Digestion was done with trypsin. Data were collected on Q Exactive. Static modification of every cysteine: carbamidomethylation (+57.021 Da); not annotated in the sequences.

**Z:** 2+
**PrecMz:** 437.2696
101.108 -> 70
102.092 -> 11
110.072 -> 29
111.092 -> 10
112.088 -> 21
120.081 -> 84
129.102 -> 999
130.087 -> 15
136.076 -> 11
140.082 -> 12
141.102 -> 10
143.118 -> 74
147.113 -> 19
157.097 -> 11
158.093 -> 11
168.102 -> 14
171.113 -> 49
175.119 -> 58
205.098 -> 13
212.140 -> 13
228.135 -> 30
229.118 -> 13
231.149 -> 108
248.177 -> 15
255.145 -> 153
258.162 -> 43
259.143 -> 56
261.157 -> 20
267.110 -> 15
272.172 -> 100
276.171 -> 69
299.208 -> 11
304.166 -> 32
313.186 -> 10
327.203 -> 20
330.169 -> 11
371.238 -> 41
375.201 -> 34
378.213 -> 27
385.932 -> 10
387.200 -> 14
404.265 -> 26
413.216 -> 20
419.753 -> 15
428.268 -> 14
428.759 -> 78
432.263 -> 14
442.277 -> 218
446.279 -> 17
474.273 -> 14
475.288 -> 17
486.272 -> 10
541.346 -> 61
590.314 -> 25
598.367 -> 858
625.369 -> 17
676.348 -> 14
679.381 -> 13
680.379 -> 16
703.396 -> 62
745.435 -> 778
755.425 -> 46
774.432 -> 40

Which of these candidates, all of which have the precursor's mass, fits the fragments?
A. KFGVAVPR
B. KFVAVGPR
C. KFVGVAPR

Answer: A
Matched b and y fragment ions: 9 for A, 7 for B and 7 for C.

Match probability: 99%
What each peak is: 175.119 y1 +R; 272.172 y2 +P; 371.238 y3 +V; 442.277 y4 +A; 541.346 y5 +V; 598.367 y6 +G; 745.435 y7 +F; 276.171 b2 +KF; 432.263 b4 +GV; 158.093 y1-NH3; 255.145 y2-NH3; 258.162 b2-H2O; 259.143 b2-NH3; 486.272 b5-NH3; 101.108 a1; 248.177 a2; 404.265 a4; 428.268 parent-H2O++; 428.759 parent-NH3++; 129.102 int GV-CO; 143.118 int VA-CO; 157.097 int GV; 171.113 int VA; 205.098 int FG; 228.135 int GVA; 304.166 int FGV; 327.203 int GVAV; 375.201 int FGVA; 112.088 imm(R-NH3); 120.081 imm(F)